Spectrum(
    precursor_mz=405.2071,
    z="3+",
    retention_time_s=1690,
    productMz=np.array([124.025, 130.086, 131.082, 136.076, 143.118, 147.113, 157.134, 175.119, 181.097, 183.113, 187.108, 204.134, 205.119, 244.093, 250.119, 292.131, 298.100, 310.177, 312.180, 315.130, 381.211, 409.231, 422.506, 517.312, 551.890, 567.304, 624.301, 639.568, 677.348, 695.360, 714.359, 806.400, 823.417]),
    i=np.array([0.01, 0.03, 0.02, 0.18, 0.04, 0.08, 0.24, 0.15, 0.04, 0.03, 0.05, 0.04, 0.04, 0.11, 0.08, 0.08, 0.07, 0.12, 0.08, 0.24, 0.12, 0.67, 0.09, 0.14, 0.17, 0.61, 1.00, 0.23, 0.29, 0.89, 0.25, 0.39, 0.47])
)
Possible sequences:
1. INYQQGTPHR: near certain
PTMs: none | Molecular formula: C52H80N18O16 | Calculated monoisotopic mass: 1212.6000 Da | Precursor mass error: -0.4 ppm | Bond coverage: 6 of 9 | From protein: Latexin (LXN, Q9BS40) | Position in protein: 21-30 | Termini: one end was not made by the enzyme | Order not fixed by the main ion series: I1-Y3, G6-T7
Ions assigned: Y immonium = 136.076 | y1+ = 175.119 | y3++ = 205.119 | internal YQ = 292.131 | y2+ = 312.180 | y3+ = 409.231 | y5+ = 567.304 | y6-H2O+ = 677.348 | y6+ = 695.360 | y7+ = 823.417

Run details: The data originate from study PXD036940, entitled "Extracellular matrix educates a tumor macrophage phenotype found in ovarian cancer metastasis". This one is from Homo sapiens. Sample details: clinical group: ovarian cancer metastasis; extract: ECM enrichment, urea solubilization, trypsin digest. Cleaved with trypsin. Instrument for these spectra: Q Exactive.